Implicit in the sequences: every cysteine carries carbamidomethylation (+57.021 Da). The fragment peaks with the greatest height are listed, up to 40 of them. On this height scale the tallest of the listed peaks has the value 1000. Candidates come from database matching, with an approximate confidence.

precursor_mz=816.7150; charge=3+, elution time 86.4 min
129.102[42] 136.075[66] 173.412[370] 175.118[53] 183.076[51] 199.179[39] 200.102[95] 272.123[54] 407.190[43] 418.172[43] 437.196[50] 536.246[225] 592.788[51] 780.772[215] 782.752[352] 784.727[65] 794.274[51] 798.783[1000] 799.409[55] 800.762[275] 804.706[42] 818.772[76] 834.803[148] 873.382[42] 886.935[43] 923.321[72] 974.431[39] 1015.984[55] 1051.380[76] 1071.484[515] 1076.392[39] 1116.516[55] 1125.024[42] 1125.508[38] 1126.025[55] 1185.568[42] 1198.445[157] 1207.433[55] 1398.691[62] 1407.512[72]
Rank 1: AQW[+31.9898]GSNM[+15.9949]QVTLIPTHDSEVMR
Posterior probability: 40%
Alternatives: another sequence or form, probability 60%
Measured neutral mass: 2447.123 Da
Fragment ions: 1071.484 = y9 | 536.246 = y9++ | 200.102 = b2 | 1398.691 = y12 | 1015.984 = y18++ | 175.118 = y1 | 183.076 = b2-NH3 | 592.788 = y10++ | 437.196 = y7++ | 418.172 = b3 | 886.935 = y15++ | 1125.024 = y19++ | 873.382 = y7 | 974.431 = y8

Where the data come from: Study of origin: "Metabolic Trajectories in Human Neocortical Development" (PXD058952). Sample species: Homo sapiens. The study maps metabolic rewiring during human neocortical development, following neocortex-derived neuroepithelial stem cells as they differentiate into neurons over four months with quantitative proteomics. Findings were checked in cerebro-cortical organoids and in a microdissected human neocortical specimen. The proteins underwent trypsin digestion. For these measurements the instrument was Orbitrap Fusion and fragmentation was done by HCD.